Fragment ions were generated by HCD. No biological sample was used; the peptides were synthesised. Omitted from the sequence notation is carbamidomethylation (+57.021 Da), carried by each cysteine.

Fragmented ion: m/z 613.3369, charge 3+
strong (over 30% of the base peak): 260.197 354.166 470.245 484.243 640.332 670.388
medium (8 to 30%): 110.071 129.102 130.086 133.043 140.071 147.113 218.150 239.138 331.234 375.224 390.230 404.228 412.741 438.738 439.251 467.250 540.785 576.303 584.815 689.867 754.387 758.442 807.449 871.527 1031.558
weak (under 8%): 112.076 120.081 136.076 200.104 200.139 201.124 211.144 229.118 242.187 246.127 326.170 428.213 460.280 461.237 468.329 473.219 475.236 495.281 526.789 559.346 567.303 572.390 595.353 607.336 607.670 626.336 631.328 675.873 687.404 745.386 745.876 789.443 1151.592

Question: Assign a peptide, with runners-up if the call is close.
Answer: VRVLSDHCLAQVELAK - 99%

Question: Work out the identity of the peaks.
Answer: immonium H (110.071); b2-NH3++ (120.081); y1-H2O (129.102); y1-NH3 (130.086); immonium C(cam) (133.043); y1 (147.113); internal AQ (200.104); y2-H2O (200.139); y2-NH3 (201.124); y2 (218.150); internal VE (229.118); y3 (331.234); b7++ (404.228); internal AQVE (428.213); y4 (460.280); b4 (468.329); internal CLAQ (473.219); b8-H2O++ (475.236); b8++ (484.243); b9++ (540.785); y5 (559.346); b10-H2O++ (567.303); b10++ (576.303); y10++ (584.815); prec-H2O+++ (607.336); prec-H2O+++ isotope (607.670); b11-H2O++ (631.328); b11++ (640.332); b6 (670.388); y6 (687.404); b12++ (689.867); b13-H2O++ (745.386); b13-NH3++ (745.876); b13++ (754.387); y7 (758.442); b7-H2O (789.443); b7 (807.449); y8 (871.527); y9 (1031.558); b10 (1151.592)

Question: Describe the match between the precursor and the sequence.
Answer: Calculated m/z: 613.3366; error: +0.5 ppm.

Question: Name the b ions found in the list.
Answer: b4, b6, b7, b8, b9, b10, b11, b12 and b13.

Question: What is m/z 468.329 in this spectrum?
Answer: m/z 468.329: b4, the first 4 residues (VRVL), charge 1+.

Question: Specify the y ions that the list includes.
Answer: y1, y2, y3, y4, y5, y6, y7, y8, y9 and y10.